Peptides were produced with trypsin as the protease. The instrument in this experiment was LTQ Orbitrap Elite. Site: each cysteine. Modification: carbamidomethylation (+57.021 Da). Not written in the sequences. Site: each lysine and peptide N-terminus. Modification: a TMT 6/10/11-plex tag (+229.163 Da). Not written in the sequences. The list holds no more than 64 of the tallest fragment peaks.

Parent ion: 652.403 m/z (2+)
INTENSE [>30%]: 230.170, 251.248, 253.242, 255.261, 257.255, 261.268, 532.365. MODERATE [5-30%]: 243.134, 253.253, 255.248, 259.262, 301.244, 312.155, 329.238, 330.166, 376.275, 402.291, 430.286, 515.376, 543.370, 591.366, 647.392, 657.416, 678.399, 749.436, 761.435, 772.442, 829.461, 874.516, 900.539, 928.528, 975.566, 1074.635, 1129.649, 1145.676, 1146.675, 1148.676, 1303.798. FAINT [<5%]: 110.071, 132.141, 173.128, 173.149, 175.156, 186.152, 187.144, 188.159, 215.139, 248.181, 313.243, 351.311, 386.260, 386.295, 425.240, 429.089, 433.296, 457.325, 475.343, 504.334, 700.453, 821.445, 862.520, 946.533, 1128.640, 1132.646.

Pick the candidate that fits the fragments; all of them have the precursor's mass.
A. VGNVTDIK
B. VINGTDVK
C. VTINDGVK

The answer is VTINDGVK, option C.

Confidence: 0.99
Ions assigned: 230.170 (intact tag); 301.244 (a1+); 329.238 (b1+); 376.275 (y1+); 402.291 (a2+); 430.286 (b2+); 475.343 (y2+); 515.376 (a3+); 532.365 (y3+); 543.370 (b3+); 647.392 (y4+); 657.416 (b4+); 761.435 (y5+); 772.442 (b5+); 829.461 (b6+); 874.516 (y6+); 900.539 (a7+); 928.528 (b7+); 975.566 (y7+); 1303.798 (precursor+)